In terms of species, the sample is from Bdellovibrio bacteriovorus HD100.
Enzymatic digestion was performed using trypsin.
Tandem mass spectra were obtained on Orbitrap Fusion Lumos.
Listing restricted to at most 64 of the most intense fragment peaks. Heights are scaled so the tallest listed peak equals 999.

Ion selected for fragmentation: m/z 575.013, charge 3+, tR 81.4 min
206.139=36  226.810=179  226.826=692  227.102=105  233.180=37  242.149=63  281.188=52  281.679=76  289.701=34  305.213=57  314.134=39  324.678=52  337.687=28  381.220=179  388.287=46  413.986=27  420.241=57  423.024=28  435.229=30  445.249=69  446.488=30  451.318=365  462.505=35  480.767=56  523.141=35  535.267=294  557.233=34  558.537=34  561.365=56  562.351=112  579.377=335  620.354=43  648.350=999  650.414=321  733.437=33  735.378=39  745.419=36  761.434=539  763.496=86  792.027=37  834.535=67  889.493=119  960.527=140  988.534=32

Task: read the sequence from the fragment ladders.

For precursor m/z 575.013 and charge 3+: neutral mass 1722.017 Da.

Series: y; read from: C-terminus; start: water plus a proton (19.018):
y1 451.318: +432.300 = K(+304.21)
y2 579.377: +128.059 = Q
y3 650.414: +71.037 = A
y4 763.496: +113.082 = L/I
y5 834.535: +71.039 = A
From: last y ion; to: whole peptide (MH+); difference: 888.49 = a gap that this step does not resolve

Series: b; read from: N-terminus; start: a proton (1.007):
b1 420.241: +419.234 = D with the terminal +304.21
b2 535.267: +115.026 = D
b3 648.350: +113.083 = L/I
b4 761.434: +113.084 = L/I
b5 889.493: +128.059 = Q
b6 960.527: +71.034 = A

Peptide: [TMTpro]-DDLIQALAQK[TMTpro] | calculated mass: 1722.017 Da. The mass differences alone cannot distinguish L from I.

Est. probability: 99%
Ion assignments: 451.318 y1; 579.377 y2; 650.414 y3; 763.496 y4; 834.535 y5; 420.241 b1; 535.267 b2; 648.350 b3; 761.434 b4; 889.493 b5; 960.527 b6; 561.365 y2-H2O; 562.351 y2-NH3; 281.679 y2-NH3++; 620.354 a3; 733.437 a4; 242.149 int(IQ); 305.213 cleaved tag